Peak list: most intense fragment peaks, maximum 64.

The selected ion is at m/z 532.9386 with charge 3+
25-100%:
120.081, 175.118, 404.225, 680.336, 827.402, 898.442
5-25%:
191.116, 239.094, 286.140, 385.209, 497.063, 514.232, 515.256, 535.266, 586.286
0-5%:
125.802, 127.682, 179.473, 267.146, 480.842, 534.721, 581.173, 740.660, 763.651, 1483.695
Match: DGLVNSIAFFETQR - 0.99
Modifications: none
Theoretical neutral mass: 1595.7944 Da
Mass error: -0.3 ppm
Matched intensity: 83%
Bonds covered: 8 of 13
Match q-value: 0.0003
Protein match: Bacterioferritin BfrB (bfrB, P73287)
Organism: Synechocystis sp.
Order not shown by the fragments: D1-L3, N5-S6, F10-E11, T12-Q13
Peaks accounted for:
* 175.118 = y1
* 404.225 = y3
* 680.336 = y5
* 827.402 = y6
* 898.442 = y7
* 286.140 = b3
* 385.209 = b4
* 586.286 = b6
* 515.256 = y4-H2O
* 120.081 = imm. F

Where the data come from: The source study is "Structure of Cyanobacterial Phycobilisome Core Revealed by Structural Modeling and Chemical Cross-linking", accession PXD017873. Source species: Synechocystis sp. PCC 6803 substr. GT-S. Conditions of this sample: treatment: BS3 chemical cross-linking. Enzymatic digestion was performed using trypsin. Instrument | Q Exactive HF.